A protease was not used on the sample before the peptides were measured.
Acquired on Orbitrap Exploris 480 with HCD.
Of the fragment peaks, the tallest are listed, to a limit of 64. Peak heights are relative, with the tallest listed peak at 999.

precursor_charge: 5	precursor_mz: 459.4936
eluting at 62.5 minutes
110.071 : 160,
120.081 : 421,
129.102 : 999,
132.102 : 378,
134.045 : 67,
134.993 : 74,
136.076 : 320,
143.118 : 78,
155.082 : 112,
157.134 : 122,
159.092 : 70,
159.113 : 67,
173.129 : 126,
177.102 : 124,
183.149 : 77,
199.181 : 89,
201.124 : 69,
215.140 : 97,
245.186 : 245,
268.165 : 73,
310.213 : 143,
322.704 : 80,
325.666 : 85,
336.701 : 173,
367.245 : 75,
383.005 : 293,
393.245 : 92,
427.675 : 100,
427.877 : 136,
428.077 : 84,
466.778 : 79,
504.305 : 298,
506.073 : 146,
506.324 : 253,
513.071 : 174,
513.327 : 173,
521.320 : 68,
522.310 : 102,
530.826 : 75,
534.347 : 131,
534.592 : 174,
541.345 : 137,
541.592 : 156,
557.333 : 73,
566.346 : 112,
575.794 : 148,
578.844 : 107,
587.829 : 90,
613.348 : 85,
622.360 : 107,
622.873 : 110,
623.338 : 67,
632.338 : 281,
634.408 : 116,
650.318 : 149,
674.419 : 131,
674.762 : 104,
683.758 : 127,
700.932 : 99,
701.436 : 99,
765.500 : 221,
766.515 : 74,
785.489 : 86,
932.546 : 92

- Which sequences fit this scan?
  PLRHPALFKAIGVKPPRGILL, 99%

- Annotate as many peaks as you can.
  imm(H)	110.071
imm(F)	120.081
y(1)	132.102
a(2)	183.149
b(5)^3	201.124
y(2)	245.186
b(6)^2	336.701
b(3)	367.245
b(7)^2	393.245
b(8)^2	466.778
b(4)	504.305
internal PPRGI	521.320
b(9)-NH3^2	522.310
b(9)^2	530.826
b(10)-H2O^2	557.333
b(10)^2	566.346
internal PPRGIL	634.408
b(19)^3	683.758
b(13)^2	700.932
b(13)^2 13C	701.436
y(7)	765.500
b(8)	932.546

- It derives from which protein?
  Transitional endoplasmic reticulum ATPase (VCP, P55072, Homo sapiens), residues 223 to 243.

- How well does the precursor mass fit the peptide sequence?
  The theoretical m/z is 459.4935, which gives an error of +0.2 ppm.

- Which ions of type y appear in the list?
  y1, y2 and y7.

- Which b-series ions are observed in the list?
  b3, b4, b5, b6, b7, b8, b9, b10, b13 and b19.